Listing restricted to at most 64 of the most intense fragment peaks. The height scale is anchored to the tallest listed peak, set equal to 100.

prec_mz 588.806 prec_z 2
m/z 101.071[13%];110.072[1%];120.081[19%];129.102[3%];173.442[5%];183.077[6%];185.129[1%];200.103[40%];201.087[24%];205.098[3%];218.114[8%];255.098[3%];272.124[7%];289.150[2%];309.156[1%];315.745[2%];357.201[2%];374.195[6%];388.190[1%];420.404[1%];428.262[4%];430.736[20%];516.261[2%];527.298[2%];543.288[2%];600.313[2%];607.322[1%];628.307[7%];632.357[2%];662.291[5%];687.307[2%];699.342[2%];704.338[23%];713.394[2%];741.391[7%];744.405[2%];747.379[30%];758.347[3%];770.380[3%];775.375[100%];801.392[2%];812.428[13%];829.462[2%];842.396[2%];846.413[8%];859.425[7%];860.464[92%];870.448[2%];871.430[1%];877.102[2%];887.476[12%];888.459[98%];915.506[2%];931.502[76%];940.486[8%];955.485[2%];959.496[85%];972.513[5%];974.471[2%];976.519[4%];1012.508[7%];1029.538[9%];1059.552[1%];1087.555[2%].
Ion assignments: 218.114 is y2 | 289.150 is y3 | 744.405 is y7 | 859.425 is y8 | 972.513 is y9 | 1029.538 is y10 | 205.098 is b2 | 704.338 is b6 | 775.375 is b7 | 388.190 is b7(2+) | 888.459 is b8 | 959.496 is b9 | 1087.555 is b10 | 200.103 is y2-H2O | 201.087 is y2-NH3 | 272.124 is y3-NH3 | 842.396 is y8-NH3 | 955.485 is y9-NH3 | 1012.508 is y10-NH3 | 687.307 is b6-NH3 | 758.347 is b7-NH3 | 870.448 is b8-H2O | 871.430 is b8-NH3 | 747.379 is a7 | 860.464 is a8 | 931.502 is a9 | 185.129 is int. AI | 101.071 is immonium Q | 120.081 is immonium F
Ranked matches:
#1 FGIDRDAIAQA | confident
Modifications: none; Elemental formula: C51H81N15O17; Monoisotopic mass: 1175.5935 Da; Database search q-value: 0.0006; Protein match: Transketolase (TKT, P29401); Taxon: Homo sapiens; Measured neutral mass: 1175.597 Da; Order not shown by the fragments: R5-D6

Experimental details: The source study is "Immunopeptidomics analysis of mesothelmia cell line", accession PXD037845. The sample was taken from Homo sapiens. Data were acquired on peptides that had not been treated with a protease. The instrument in this experiment was Orbitrap Fusion.